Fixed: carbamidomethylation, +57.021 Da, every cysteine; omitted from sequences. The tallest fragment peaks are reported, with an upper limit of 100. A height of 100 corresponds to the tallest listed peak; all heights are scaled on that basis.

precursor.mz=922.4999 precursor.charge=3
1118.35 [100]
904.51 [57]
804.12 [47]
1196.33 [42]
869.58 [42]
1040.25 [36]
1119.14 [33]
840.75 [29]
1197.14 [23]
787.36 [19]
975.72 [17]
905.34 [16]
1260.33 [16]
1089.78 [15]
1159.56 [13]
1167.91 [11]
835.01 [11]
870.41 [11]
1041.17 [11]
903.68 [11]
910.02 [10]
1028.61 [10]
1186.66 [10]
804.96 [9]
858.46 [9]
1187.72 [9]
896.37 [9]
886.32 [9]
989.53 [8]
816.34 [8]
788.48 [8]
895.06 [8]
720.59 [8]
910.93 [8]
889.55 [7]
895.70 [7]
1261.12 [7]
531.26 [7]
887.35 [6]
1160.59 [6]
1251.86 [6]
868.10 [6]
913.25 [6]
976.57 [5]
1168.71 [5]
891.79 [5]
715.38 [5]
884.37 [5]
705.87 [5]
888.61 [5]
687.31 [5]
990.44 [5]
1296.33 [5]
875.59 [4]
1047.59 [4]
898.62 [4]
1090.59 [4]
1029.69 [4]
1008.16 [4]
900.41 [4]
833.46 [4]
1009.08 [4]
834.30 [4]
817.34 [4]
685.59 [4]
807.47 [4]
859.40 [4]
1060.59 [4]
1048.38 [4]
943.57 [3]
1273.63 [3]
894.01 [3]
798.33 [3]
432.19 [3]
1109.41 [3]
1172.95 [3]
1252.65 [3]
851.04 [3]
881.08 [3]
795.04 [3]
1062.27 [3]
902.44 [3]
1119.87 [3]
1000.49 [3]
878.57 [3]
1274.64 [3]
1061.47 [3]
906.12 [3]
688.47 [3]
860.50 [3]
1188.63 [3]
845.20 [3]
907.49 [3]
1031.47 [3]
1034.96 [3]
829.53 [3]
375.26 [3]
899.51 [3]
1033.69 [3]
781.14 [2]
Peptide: VFQGVGVELVMPVHSPAVQQIEFVR
Posterior probability: 0.98
Other possibilities: none close
Formula: C127H201N33O34S
Calculated monoisotopic mass: 2764.4734 Da
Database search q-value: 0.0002
Measured neutral mass: 2764.478 Da
Fragment ions: b3 at 375.26, b4 at 432.19, b5 at 531.26, b7 at 687.31, y14(2+) at 804.12, b8 at 816.34, b8 iso1 at 817.34, y23(3+) at 840.75, y15(2+) at 869.58, y16-H2O(2+) at 910.02, y17(2+) at 975.72, b10 at 1028.61, b10 iso1 at 1029.69, y18(2+) at 1040.25, y19(2+) or y9 at 1089.78, y20(2+) at 1118.35, b11 at 1159.56, b11 iso1 at 1160.59, y21(2+) at 1167.91, y10 at 1186.66, y10 iso1 at 1187.72, y22(2+) at 1196.33, y23(2+) at 1260.33, y11 at 1273.63, y11 iso1 at 1274.64

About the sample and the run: The sample was prepared from Chlamydomonas reinhardtii. Conditions of this sample: run type: fraction series; strain: UTEX 2337 (cell wall-less); material: whole cells; extract: nuclear extract (CelLytic PN kit); method: size exclusion fractionation (BioSep-SEC-s4000), Orbitrap Fusion; fraction: 14. enzyme=trypsin. Expect fragment mass errors of up to 0.5 m/z.